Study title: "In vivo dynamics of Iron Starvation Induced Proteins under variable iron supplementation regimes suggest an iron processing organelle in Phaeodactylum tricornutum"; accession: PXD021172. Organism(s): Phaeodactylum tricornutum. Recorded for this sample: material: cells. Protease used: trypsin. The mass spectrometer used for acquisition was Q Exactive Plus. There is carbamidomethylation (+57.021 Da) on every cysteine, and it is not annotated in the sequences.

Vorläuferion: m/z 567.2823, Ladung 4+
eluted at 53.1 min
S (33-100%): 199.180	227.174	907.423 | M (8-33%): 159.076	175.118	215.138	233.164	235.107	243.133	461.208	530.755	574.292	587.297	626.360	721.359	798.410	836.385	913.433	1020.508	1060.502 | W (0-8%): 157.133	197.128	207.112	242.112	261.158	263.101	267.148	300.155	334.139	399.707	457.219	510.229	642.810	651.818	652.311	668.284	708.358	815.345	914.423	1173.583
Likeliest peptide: GTTGTQASFLELFDGDHDKVK (confidence 90%)
Mods: none
Elemental formula: C99H152N26O35
Calculated mass: 2265.0913 Da
Mass error: +3.9 ppm
Backbone bonds with an ion: 9 of 20
Taxon: Phaeodactylum tricornutum
Observed mass: 2265.100 Da
Stretches of unproven order: G1-T2, T3-Q6, A7-F9, G15-D16, H17-K21
Ions assigned: y15(3+) at 574.292, y8 at 913.433, y9 at 1060.502, y9(2+) at 530.755, y7 at 798.410, y10(2+) at 587.297, b2 at 159.076, y5 at 626.360, b3-H2O at 242.112, y11(2+) at 651.818, y11-H2O(2+) at 642.810, y10 at 1173.583, y12(2+) at 708.358, y7(2+) at 399.707, y8(2+) at 457.219